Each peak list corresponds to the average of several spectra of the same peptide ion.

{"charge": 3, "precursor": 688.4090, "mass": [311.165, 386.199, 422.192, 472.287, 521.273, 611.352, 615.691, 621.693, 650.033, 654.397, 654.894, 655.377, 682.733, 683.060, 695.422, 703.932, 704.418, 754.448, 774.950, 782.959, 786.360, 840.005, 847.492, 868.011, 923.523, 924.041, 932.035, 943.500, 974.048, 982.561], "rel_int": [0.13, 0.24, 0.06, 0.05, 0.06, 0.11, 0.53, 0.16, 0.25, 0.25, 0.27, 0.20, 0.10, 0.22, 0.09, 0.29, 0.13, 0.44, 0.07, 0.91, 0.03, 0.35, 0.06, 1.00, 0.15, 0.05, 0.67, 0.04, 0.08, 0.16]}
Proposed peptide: VTQGLGTVWSLILGRPPLR, probability 0.99
Modifications: none; Formula: C95H159N27O24; Calculated mass: 2062.2051 Da; Matched intensity: 76%; Backbone bonds with an ion: 9 of 18; Residues whose order the peaks leave open: W9-L13, G14-R19
Fragment matches:
* 868.011 = y16^2
* 782.959 = y14^2
* 932.035 = y17^2
* 754.448 = y13^2
* 703.932 = y12^2
* 654.894 = y11^2 isotope
* 654.397 = y11^2
* 386.199 = b4
* 683.060 = precursor-17^3 isotope
* 655.377 = y18^3
* 982.561 = y18^2
* 621.693 = y17^3
* 923.523 = y17-17^2
* 311.165 = b3-18
* 682.733 = precursor-17^3
* 695.422 = y6
* 974.048 = y18-17^2
* 924.041 = y17-17^2 isotope

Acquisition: Sample from Zea mays. For these spectra the fragmentation method was CID.